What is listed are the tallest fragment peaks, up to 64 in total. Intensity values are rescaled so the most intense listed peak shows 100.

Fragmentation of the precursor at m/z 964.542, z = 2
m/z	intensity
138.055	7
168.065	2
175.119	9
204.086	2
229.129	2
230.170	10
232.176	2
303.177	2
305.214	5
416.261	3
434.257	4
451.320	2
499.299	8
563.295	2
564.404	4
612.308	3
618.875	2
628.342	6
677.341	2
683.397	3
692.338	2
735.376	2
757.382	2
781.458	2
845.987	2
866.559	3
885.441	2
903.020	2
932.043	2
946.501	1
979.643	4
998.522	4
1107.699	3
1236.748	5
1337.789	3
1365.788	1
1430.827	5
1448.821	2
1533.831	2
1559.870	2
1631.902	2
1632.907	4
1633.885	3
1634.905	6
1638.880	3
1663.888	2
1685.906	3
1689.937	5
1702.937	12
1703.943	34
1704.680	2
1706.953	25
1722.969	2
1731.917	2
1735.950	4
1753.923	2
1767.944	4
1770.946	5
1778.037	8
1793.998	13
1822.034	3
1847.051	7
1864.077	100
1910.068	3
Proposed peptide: (+304.21)-EK(+304.21)LQEEM(+15.99)LQR
Conf.: 90%
Formula: C70[13C]14H144N18[15N]4O26S
Calculated monoisotopic mass: 1927.0694 Da
Bond coverage: 9 of 9
Peak annotations:
  175.119 y1
  303.177 y2
  416.261 y3
  563.295 y4
  692.338 y5
  434.257 b1
  866.559 b2
  979.643 b3
  1107.699 b4
  1236.748 b5
  618.875 b5(2+)
  1365.788 b6
  683.397 b6(2+)
  499.299 y4-CH4SO
  628.342 y5-CH4SO
  757.382 y6-CH4SO
  885.441 y7-CH4SO
  998.522 y8-CH4SO
  1430.827 y9-CH4SO
  1448.821 b7-CH4SO
  1735.950 b9-H2O
  1337.789 a6
  305.214 whole tag

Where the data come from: Source organism: Mus musculus. For digestion, trypsin was used. Mass spectrometer: Orbitrap Fusion Lumos.